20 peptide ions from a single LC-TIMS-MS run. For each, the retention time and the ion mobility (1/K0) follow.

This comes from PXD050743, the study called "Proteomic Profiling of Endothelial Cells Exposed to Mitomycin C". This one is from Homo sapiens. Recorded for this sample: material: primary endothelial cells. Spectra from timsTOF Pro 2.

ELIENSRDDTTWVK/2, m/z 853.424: 22.8 min, 1/K0 1.086
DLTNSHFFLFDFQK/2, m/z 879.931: 57.3 min, 1/K0 1.116
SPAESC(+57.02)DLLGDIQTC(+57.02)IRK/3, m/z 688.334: 39.9 min, 1/K0 0.901
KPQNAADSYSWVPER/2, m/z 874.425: 21.4 min, 1/K0 1.063
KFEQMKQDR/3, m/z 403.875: 6.2 min, 1/K0 0.760
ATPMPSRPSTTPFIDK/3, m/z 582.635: 24.7 min, 1/K0 0.818
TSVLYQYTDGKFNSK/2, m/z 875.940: 26.3 min, 1/K0 1.104
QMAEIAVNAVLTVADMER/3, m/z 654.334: 60.8 min, 1/K0 0.940
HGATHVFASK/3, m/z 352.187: 6.5 min, 1/K0 0.713
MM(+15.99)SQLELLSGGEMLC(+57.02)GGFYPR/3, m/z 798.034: 57.2 min, 1/K0 1.071
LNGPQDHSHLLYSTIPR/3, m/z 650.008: 24.9 min, 1/K0 0.913
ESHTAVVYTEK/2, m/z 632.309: 8.9 min, 1/K0 0.926
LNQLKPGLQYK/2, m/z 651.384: 16.9 min, 1/K0 0.978
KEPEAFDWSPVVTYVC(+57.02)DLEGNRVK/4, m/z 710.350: 57.3 min, 1/K0 0.912
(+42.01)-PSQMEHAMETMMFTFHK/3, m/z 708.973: 60.8 min, 1/K0 0.939
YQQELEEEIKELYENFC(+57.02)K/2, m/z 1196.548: 59.1 min, 1/K0 1.264
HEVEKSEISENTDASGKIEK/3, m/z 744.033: 8.9 min, 1/K0 0.990
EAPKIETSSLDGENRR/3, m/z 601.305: 12.6 min, 1/K0 0.875
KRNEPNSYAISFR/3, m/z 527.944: 16.6 min, 1/K0 0.823
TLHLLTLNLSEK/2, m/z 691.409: 43.2 min, 1/K0 0.993